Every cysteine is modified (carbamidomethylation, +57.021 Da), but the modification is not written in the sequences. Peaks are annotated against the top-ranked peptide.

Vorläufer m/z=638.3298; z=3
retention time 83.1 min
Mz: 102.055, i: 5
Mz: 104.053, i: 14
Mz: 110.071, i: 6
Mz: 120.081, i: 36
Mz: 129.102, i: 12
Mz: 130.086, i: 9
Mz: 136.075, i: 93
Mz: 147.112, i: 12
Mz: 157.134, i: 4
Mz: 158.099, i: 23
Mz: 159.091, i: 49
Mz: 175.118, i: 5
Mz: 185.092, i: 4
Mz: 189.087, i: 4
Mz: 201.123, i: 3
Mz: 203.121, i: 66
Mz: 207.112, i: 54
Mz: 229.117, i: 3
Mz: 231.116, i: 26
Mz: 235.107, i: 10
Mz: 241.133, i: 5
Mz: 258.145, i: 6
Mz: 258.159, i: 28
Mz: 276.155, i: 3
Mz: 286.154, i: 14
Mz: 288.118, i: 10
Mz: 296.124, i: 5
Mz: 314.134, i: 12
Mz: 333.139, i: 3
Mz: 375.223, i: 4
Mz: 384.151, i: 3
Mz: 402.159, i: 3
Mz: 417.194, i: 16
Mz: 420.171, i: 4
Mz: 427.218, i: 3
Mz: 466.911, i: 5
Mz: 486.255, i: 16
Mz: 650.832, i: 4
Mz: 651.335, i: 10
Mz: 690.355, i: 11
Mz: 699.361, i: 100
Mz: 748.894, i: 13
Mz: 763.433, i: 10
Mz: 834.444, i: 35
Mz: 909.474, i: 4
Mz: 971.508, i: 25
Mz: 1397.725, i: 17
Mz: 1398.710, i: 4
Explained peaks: y13^2+ = 699.36 | a2 = 203.12 | W immonium = 159.09 | F immonium = 120.08 | y8 = 834.44 | internal VW-CO = 258.16 | b2 = 231.12 | y9 = 971.51 | y13 = 1397.73 | y9^2+ = 486.26 | b3 = 417.19 | internal VW = 286.15 | M immonium = 104.05 | y14^2+ = 748.89 | internal PSE = 314.13 | y13-H2O^2+ = 690.36 | H immonium = 110.07 | E immonium = 102.06 | y1 = 175.12 | internal PSE-H2O = 296.12 | internal PS = 185.09 | y12^2+ = 650.83 | internal PSEL = 427.22
Best match: MVWVPSELHGFEAAALR (fairly high, 90%)
Mods: none | Calculated mass: 1911.9665 Da | Precursor mass error: +0.5 ppm | Bond coverage: 7 of 16 | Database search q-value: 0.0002 | Source protein: Myosin-14 (Myh14, Q6URW6) | Protein's organism: Mus musculus | Order not fixed by the main ion series: M1-V2, S6-L8, G10-L16

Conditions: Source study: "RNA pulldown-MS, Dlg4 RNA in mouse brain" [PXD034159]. Sample organism: Mus musculus. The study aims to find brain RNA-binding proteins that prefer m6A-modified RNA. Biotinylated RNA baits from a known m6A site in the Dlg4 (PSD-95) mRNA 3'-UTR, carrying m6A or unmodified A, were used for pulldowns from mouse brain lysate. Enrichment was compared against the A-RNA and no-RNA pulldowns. Sample details: material: brain lysate; extract: RNA pulldown eluate (biotin elution). The peptides result from digestion with trypsin. Instrument = Q Exactive HF.